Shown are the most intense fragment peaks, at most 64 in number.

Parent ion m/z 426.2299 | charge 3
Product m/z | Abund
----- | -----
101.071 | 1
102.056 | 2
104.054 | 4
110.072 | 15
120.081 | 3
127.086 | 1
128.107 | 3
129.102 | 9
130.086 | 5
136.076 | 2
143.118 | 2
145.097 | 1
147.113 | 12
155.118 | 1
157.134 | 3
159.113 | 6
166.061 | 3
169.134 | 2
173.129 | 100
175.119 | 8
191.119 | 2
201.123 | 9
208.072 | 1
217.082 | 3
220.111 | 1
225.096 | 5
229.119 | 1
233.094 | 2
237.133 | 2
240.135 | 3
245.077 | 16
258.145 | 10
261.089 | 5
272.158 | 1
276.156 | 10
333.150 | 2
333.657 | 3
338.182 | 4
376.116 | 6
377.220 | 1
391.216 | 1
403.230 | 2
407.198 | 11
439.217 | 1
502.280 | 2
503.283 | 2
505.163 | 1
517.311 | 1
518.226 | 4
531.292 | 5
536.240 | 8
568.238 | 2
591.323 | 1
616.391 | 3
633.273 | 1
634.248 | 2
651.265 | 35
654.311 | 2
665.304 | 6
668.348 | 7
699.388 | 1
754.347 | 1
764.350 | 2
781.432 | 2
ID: SHTAVIHQLDR (prob. 90%)
Mods: none
Formula: C54H89N19O17
Theoretical neutral mass: 1275.6684 Da
Precursor error: -0.4 ppm
Matched intensity: 13%
Measured neutral mass: 1275.668 Da
Order taken from the database: S1-H2, T3-V5, L9-D10
Annotation: imm H = 110.072, y1 = 175.119, y5 = 668.348, b2 = 225.096, y4 = 531.292, y6 = 781.432, y3 = 403.230, b6-H2O = 591.323, imm Q = 101.071, y6++ = 391.216

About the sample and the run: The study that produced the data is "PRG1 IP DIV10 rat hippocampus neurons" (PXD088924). Sample organism: Rattus norvegicus. Neurons lysed in NP-40 buffer; overnight immunoprecipitation with anti-PRG1 or IgG isotype control, protein A/G beads, Laemmli elution, SDS-PAGE; LC-MS/MS on Q Exactive HF-X. The sample: material: primary hippocampal neurons, immunoprecipitate; time: 10 days in vitro. Proteins were subjected to digestion with trypsin. The spectra were recorded on Q Exactive HF-X. The software merged each recognised isotope cluster into one peak at charge 1.